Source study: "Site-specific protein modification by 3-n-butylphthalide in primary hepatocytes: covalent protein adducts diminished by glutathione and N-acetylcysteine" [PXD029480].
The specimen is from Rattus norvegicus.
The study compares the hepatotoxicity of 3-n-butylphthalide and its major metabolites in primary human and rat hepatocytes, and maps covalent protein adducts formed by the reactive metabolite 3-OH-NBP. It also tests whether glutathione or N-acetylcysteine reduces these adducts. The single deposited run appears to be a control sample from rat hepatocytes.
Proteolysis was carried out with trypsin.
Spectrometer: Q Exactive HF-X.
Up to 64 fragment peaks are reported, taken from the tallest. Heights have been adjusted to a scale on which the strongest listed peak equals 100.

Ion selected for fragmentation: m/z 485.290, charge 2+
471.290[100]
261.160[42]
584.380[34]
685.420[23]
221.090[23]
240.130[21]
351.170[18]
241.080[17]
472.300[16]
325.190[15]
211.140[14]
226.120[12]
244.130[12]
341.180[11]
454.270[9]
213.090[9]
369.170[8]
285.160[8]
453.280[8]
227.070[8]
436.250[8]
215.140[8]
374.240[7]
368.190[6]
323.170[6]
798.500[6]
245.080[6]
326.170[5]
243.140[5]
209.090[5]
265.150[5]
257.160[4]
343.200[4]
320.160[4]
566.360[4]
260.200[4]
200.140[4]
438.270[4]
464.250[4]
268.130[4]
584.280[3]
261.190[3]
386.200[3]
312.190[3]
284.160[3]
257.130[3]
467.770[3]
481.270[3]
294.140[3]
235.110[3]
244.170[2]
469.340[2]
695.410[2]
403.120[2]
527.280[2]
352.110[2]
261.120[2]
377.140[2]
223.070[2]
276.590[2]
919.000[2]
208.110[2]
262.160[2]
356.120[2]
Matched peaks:
- 261.160: y2
- 374.240: y3
- 471.290: y4
- 584.380: y5
- 685.420: y6
- 798.500: y7
- 285.160: b3
- 386.200: b4
- 244.130: y2-NH3
- 453.280: y4-H2O
- 454.270: y4-NH3
- 268.130: b3-NH3
- 368.190: b4-H2O
- 369.170: b4-NH3
- 481.270: b5-H2O
- 257.160: a3
- 215.140: int(LT)
- 312.190: int(TLP)
- 438.270: int(LPLN)
Top candidate: GNLTLPLNK
Chance of being right: 0.99
Other possibilities: n/a
Modifications: none; Calculated monoisotopic mass: 968.5655 Da; Explained intensity: 51%; Backbone bonds with an ion: 6 of 8; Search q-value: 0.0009; Organism: Rattus norvegicus; Specificity: one end was not made by the enzyme; Residues whose order the peaks leave open: G1-N2, N8-K9